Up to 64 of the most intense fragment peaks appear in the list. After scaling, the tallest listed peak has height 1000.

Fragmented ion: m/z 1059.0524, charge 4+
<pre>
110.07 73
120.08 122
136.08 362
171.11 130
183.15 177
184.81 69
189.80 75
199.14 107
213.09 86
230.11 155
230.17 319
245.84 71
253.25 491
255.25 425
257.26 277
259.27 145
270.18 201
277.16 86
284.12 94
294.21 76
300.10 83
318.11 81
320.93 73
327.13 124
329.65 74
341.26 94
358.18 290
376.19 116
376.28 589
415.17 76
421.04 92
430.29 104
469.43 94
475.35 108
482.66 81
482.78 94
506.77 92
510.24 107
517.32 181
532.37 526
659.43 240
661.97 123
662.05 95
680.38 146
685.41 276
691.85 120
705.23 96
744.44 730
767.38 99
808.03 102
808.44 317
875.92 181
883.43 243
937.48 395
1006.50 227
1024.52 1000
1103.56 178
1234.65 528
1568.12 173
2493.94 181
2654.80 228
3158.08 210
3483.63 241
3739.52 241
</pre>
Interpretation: [TMT6plex]-TVSYQESPIM[Oxidation]STYLVAVVVGLFDYVEDHTPDGVK[TMT6plex], probability 0.90
Mods: a TMT 6/10/11-plex tag on the N-terminus, oxidation on M10 and a TMT 6/10/11-plex tag on K34; Share of listed intensity explained: 55%; Backbone bonds with an ion: 12 of 33; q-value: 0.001; Protein: Aminopeptidase (KIW84_051242, A0A9D4WJM1); Protein's organism: Pisum sativum; Order taken from the database: T1-V2, P8-I9, M10-L21, F22-T29, P30-D31
Fragment assignments:
mz,ion
110.07,immonium H
120.08,immonium F
136.08,immonium Y
171.11,VA internal
199.14,VV internal
213.09,PD internal
230.17,tag ion
270.18,VAV internal
277.16,YL internal
358.18,PIM[Oxidation] internal
376.19,LFD internal
376.28,y(1)
430.29,b(2)
475.35,y(2)
482.78,y(7)-H2O(2+)
517.32,b(3)
532.37,y(3)
680.38,b(4)
744.44,y(5)
808.44,b(5)
875.92,y(13)(2+)
937.48,b(6)
1006.50,b(7)-H2O
1024.52,b(7)
1103.56,b(8)-H2O
1234.65,b(9)

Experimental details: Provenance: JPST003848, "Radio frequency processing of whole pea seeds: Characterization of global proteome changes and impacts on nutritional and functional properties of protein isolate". Sample species: Lathyrus oleraceus subsp. oleraceus. Sample conditions: material: seed protein isolate. The protein sample was treated with trypsin for digestion. MS used: Q Exactive.